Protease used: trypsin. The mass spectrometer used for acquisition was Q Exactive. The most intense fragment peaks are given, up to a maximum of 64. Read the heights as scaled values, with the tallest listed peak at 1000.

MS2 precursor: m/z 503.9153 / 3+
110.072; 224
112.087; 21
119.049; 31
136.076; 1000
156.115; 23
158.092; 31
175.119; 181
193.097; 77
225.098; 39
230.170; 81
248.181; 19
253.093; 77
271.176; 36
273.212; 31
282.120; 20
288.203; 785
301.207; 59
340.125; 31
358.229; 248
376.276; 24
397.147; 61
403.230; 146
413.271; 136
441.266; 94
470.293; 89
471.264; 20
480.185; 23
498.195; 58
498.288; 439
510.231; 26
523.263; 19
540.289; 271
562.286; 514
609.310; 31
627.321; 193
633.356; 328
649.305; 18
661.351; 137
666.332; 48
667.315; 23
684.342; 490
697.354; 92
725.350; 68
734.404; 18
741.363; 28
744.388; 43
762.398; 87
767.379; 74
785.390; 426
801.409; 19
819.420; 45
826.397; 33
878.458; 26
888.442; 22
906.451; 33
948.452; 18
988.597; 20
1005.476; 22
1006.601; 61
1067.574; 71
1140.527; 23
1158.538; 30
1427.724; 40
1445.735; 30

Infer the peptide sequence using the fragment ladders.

Neutral mass 1508.724 Da (precursor m/z 503.9153, 3+).

y series, C-terminal end first, starting from the mass of water plus a proton (19.018):
y1 175.119: +156.101 = R
y2 288.203: +113.084 = L/I
y3 403.230: +115.027 = D
y4 540.289: +137.059 = H
y5 627.321: +87.032 = S
y6 684.342: +57.021 = G
y7 785.390: +101.048 = T
y8 948.452: +163.062 = Y
y9 1005.476: +57.024 = G
Spacing between the final y ion and MH+: 504.26 = a gap that may be M(+15.99) + Q, after taking off the terminal +229.16 (this step gives no order)

Here is the b series, read from the N-terminus and starting from a proton (1.007):
b1 301.207: +300.200 = A with the terminal +229.16
b2 358.229: +57.022 = G
b4 562.286: +204.057 = a gap that may be G + M(+15.99) (this step gives no order)
b5 725.350: +163.064 = Y
b6 826.397: +101.047 = T

b 358.229 plus y 1005.476 differs from the neutral mass plus two protons by 147.03 = M(+15.99)

The matched peptide reads (tmt)-AGM(ox)GYTGSHDLR and has a calculated mass of 1508.724 Da. Caveat: nothing in these steps tells L from I.

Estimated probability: 99%
Matched peaks: immonium H (110.072), immonium R-NH3 (112.087), immonium Y (136.076), y1-NH3 (158.092), y1 (175.119), int SH (225.098), tag ion (230.170), int HD (253.093), y2-NH3 (271.176), a1 (273.212), int GSH (282.120), y2 (288.203), b1 (301.207), int SHD (340.125), b2 (358.229), int GSHD (397.147), y3 (403.230), b3-CH4SO (441.266), b4-CH4SO (498.288), y4-NH3 (523.263), y4 (540.289), b4 (562.286), y5-H2O (609.310), y5 (627.321), b5-CH4SO (661.351), y6-H2O (666.332), y6-NH3 (667.315), y6 (684.342), a5 (697.354), b5 (725.350), b6-CH4SO (762.398), y7-H2O (767.379), y7 (785.390), b7-CH4SO (819.420), b6 (826.397), b8-CH4SO (906.451), y8 (948.452), y9 (1005.476), b10-CH4SO (1158.538)